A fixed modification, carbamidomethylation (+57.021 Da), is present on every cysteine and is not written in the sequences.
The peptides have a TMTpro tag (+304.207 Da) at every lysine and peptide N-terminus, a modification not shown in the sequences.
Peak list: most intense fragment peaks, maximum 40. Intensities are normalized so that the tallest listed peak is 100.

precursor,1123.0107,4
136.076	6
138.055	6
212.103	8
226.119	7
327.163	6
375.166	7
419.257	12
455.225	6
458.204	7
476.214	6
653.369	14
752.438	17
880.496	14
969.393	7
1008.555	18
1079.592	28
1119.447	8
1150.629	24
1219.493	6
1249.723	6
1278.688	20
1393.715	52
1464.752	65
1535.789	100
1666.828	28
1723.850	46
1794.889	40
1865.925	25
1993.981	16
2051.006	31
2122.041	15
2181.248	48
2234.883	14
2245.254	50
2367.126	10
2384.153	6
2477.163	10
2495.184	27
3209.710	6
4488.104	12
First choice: NPHVQQAAQN[Deamidated]AAMGAAQGAMNQPQTQYSATPNYTYSNEM
Probability: 95%
Mods: deamidation on N10
Elemental formula: C182[13C]7H287N53[15N]2O66S3
Calculated mass: 4488.0130 Da
Mass error: +0.2 ppm
Protein: Secretory carrier-associated membrane protein (Scamp5, A0ABK0LJ60)
Position in protein: 217-255
Protein's organism: Rattus norvegicus
Stretches of unproven order: P2-H3, M20-N21, P23-A29, T30-M39
Matched peaks:
136.076	6 "imm(Y)"
138.055	6 "?"
212.103	8 "internal-PN"
226.119	7 "internal-QP"
327.163	6 "?"
375.166	7 "internal-PNY"
419.257	12 "b1"
455.225	6 "internal-QPQT"
458.204	7 "?"
476.214	6 "internal-TPNY"
653.369	14 "b3"
752.438	17 "b4"
880.496	14 "b5"
969.393	7 "?"
1008.555	18 "b6"
1079.592	28 "b7"
1119.447	8 "?"
1150.629	24 "b8"
1219.493	6 "y10"
1249.723	6 "?"
1278.688	20 "b9"
1393.715	52 "b10"
1464.752	65 "b11"
1535.789	100 "b12"
1666.828	28 "b13"
1723.850	46 "b14"
1794.889	40 "b15"
1865.925	25 "b16"
1993.981	16 "b17"
2051.006	31 "b18"
2122.041	15 "b19"
2181.248	48 "?"
2234.883	14 "?"
2245.254	50 "?"
2367.126	10 "b21"
2384.153	6 "?"
2477.163	10 "b22-H2O"
2495.184	27 "b22"
3209.710	6 "?"
4488.104	12 "?"

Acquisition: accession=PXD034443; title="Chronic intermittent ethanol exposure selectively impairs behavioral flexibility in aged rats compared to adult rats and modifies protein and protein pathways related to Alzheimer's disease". Species of origin: Rattus norvegicus. Conditions of this sample: material: hippocampus; time: aged (70 weeks old at start); tmt mix: ethanol gavage and water gavage rats; fraction: 18. Proteolytic enzyme: trypsin. The instrument in this experiment was Q Exactive HF.